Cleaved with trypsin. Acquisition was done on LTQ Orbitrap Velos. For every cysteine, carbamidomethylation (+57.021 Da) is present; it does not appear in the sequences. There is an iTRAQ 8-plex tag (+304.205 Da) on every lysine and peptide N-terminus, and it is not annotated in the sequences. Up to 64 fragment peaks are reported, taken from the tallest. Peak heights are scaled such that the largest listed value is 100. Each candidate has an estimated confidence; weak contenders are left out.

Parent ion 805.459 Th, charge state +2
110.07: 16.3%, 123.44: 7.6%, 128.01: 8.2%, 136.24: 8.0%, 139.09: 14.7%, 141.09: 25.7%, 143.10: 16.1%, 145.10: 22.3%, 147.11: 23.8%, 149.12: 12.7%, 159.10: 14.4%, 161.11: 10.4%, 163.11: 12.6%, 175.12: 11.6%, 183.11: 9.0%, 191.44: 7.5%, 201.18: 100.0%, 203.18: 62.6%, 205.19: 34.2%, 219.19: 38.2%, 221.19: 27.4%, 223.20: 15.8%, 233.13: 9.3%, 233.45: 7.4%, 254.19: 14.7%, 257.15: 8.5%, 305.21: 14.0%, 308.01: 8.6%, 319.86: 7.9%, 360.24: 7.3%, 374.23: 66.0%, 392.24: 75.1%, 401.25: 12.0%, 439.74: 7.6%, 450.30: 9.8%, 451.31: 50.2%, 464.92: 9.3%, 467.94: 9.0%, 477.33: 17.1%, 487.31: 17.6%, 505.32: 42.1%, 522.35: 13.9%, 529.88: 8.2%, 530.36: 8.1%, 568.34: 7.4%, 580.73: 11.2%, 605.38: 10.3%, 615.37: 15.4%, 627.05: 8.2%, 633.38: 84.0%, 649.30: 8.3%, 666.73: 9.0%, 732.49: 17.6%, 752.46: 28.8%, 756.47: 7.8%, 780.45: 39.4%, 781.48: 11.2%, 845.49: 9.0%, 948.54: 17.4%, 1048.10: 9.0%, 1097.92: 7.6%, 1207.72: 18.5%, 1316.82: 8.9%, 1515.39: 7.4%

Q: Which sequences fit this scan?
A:
* SLQFVS[Phospho]LK - 0.99

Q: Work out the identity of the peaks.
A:
m/z 451.31: y1
m/z 392.24: b1
m/z 505.32: b2
m/z 633.38: b3
m/z 780.45: b4
m/z 487.31: b2-H2O
m/z 615.37: b3-H2O
m/z 948.54: b6-H3PO4
m/z 477.33: a2
m/z 605.38: a3
m/z 752.46: a4

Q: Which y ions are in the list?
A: y1.

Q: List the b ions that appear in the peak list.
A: b1, b2, b3 and b4.